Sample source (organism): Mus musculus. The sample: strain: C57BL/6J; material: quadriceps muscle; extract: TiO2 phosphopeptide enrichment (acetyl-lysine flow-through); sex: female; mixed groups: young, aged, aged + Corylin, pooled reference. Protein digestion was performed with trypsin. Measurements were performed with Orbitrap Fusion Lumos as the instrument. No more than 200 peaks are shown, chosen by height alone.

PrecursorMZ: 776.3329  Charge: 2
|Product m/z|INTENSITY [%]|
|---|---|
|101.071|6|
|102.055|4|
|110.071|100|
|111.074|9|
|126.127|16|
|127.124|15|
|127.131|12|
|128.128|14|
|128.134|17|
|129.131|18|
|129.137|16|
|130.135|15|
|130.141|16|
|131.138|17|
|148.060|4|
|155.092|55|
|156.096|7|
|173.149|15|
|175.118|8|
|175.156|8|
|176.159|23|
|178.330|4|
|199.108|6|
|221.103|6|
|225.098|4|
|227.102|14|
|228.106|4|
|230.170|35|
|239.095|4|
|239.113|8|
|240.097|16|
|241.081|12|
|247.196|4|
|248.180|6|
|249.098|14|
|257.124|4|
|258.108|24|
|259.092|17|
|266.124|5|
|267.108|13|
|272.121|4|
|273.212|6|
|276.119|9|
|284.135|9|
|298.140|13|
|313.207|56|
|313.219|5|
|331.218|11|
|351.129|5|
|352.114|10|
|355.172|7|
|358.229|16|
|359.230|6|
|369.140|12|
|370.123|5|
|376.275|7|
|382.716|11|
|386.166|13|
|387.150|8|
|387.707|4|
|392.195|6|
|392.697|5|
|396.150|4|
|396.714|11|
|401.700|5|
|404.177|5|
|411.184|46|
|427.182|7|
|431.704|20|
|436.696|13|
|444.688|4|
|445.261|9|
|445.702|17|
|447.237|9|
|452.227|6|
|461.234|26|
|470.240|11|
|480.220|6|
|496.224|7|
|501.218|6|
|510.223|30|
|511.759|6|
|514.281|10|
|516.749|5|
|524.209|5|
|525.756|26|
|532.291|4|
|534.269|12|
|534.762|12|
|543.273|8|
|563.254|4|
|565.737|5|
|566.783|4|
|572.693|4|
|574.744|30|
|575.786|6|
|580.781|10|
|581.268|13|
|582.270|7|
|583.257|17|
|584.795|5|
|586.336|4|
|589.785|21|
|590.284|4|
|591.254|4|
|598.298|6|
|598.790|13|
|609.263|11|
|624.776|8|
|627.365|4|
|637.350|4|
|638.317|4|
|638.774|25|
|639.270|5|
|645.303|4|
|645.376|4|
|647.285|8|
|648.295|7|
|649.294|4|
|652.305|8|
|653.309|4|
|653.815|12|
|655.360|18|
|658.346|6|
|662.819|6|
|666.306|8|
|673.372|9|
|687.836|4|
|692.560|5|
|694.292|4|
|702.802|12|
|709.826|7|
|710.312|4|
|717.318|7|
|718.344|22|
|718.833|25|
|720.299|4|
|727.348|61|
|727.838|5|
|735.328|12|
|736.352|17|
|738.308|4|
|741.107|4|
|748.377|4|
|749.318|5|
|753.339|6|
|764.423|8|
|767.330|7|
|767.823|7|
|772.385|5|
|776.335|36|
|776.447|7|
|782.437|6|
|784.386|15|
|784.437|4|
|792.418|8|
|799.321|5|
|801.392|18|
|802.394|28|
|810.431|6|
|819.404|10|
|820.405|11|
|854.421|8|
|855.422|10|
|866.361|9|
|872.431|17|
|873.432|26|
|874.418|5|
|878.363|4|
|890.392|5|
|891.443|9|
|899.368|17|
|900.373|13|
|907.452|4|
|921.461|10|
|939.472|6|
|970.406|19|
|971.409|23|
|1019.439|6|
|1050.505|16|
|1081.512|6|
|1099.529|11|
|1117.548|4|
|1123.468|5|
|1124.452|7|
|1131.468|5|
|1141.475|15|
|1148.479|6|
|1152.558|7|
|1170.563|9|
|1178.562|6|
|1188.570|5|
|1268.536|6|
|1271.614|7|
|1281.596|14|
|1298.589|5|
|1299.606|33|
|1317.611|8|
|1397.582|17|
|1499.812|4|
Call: (tmt)-T(ph)PSASHEEQQE
Confidence in the match: secure, 99%
Also possible: -
Monoisotopic mass: 1550.6453 Da | Matched intensity: 41% | Cleavages seen: 8 of 10
Peaks accounted for:
- imm. Q, 101.071
- imm. E, 102.055
- imm. H, 110.071
- imm. H isotope, 111.074
- tag reporter, 126.127
- tag reporter, 127.124
- tag reporter, 127.131
- tag reporter, 128.128
- tag reporter, 128.134
- tag reporter, 129.131
- tag reporter, 129.137
- tag reporter, 130.135
- tag reporter, 130.141
- tag reporter, 131.138
- y1, 148.060
- cleaved tag, 230.170
- y2-H2O, 258.108
- y2-NH3, 259.092
- y2, 276.119
- y3-H2O, 386.166
- y3-NH3, 387.150
- int HEE, 396.150
- b6-H3PO4++, 396.714
- y3, 404.177
- b1, 411.184
- b6-H2O++, 436.696
- b6++, 445.702
- b7-H3PO4++, 461.234
- int PSASH, 480.220
- b7-H2O++, 501.218
- b7++, 510.223
- int HEEQ, 524.209
- b8-H3PO4++, 525.756
- b8-H2O++, 565.737
- b8++, 574.744
- b9-H3PO4++, 589.785
- b9-H3PO4++ isotope, 590.284
- int PSASHE, 609.263
- b9++, 638.774
- b9++ isotope, 639.270
- b10-H3PO4++, 653.815
- b5-H3PO4, 655.360
- b4, 666.306
- b10-NH3++, 694.292
- b10++, 702.802
- prec-H3PO4++, 727.348
- b5-H2O, 735.328
- b5, 753.339
- prec-H2O++, 767.330
- b6-H3PO4, 792.418
- y6, 799.321
- b6, 890.392
- b7-H3PO4, 921.461
- b7, 1019.439
- b8-H3PO4, 1050.505
- y10-H2O, 1123.468
- y10-NH3, 1124.452
- y10, 1141.475
- b8, 1148.479
- b9-H3PO4, 1178.562